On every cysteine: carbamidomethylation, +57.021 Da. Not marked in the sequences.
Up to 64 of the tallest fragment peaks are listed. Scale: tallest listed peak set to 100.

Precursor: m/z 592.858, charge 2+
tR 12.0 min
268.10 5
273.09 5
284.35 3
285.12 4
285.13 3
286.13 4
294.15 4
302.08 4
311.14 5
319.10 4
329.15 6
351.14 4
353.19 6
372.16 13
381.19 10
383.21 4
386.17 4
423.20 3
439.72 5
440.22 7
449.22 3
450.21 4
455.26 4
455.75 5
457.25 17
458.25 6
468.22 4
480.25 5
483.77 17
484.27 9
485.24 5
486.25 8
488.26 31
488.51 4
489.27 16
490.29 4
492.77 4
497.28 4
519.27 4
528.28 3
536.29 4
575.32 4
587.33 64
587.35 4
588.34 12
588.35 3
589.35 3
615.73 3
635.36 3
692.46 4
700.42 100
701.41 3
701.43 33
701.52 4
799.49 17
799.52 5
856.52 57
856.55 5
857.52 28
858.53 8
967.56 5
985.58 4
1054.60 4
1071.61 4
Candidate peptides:
  LSQGVIVK(+114.04)AR - 99%
Modified residues: a diglycine remnant of ubiquitin on K8; Molecular formula: C51H93N17O15; Share of listed intensity explained: 51%; Stretches of unproven order: K8-R10
Assignments: 311.14 (b(3)-H2O) | 329.15 (b(3)) | 386.17 (b(4)) | 457.25 (a(5)) | 468.22 (b(5)-NH3) | 488.26 (y(3)) | 492.77 (y(8)^2+) | 536.29 (y(9)^2+) | 587.33 (y(4)) | 700.42 (y(5)) | 701.41 (y(5) isotope) | 799.49 (y(6)) | 856.52 (y(7)) | 967.56 (y(8)-NH3) | 1054.60 (y(9)-NH3) | 1071.61 (y(9))

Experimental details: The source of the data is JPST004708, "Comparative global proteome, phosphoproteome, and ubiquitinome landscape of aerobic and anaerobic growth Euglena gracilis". The sample was sourced from Euglena gracilis. Guanidine lysis, reduction/alkylation, methanol/chloroform precipitation, Trypsin/Lys-C digestion; K-epsilon-GG peptide immunoaffinity enrichment; nanoElute 2 LC with timsTOF HT, 60 min DDA, FragPipe search. The sample: strain: NIES-48; material: cells; treatment: anaerobic (sealed, dark, no shaking, 2 days); medium: nitrogen-free modified Cramer-Myers medium pH 3.5; extract: K-epsilon-GG ubiquitin remnant peptide enrichment; method: timsTOF HT, 60 min gradient, DDA. Protein digestion was performed with trypsin. Fragment tolerance: 0.5 m/z.